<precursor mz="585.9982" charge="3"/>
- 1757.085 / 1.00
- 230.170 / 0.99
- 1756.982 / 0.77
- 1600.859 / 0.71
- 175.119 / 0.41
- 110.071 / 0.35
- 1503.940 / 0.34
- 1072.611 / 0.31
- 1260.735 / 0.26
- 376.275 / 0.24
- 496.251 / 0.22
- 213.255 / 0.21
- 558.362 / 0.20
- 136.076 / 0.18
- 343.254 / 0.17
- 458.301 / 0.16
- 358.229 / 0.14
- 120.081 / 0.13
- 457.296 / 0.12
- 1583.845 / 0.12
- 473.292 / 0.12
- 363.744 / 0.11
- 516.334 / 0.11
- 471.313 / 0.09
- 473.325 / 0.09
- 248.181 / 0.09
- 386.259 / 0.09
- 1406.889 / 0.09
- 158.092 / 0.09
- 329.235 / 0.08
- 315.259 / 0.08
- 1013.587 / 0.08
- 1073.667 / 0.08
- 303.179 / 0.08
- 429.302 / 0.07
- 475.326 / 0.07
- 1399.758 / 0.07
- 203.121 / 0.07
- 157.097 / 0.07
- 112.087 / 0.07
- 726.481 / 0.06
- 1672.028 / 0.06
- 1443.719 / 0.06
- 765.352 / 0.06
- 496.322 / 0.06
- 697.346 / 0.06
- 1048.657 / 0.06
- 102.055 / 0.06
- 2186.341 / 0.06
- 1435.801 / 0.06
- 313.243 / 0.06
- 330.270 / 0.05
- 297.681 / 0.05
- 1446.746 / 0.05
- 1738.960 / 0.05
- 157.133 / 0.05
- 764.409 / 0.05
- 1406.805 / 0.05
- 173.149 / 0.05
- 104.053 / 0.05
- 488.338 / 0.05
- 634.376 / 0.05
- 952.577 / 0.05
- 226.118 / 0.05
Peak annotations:
112.087 → R-NH3 immonium
120.081 → F immonium
136.076 → Y immonium
158.092 → y1-NH3
175.119 → y1
230.170 → whole tag
358.229 → b1
471.313 → b2
496.251 → y4
496.322 → b4(2+)
634.376 → b3
765.352 → y7
1048.657 → b5
1260.735 → b7
Possible identities:
1) [TMT6plex]-QIYK[TMT6plex]GPDSSFR [almost certain]
Mods: a TMT 6/10/11-plex tag on the N-terminus and a TMT 6/10/11-plex tag on K4
Calculated mass: 1754.9721 Da
Mass error: +0.4 ppm
Cleavages seen: 7 of 10
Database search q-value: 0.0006
From protein: Fibronectin type-III domain-containing protein 3A (FNDC3A, Q9Y2H6)
Location: 1094-1104
Order not shown by the fragments: P6-D7, S8-F10

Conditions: Sample: Homo sapiens. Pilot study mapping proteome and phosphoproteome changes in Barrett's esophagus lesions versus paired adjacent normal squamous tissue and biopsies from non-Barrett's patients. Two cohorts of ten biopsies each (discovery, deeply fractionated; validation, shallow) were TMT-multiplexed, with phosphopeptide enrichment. The digest was prepared with trypsin. Data acquired on Q Exactive HF-X. The peak lists were processed by MaxQuant, which moves fragments of known charge to their 1+ m/z.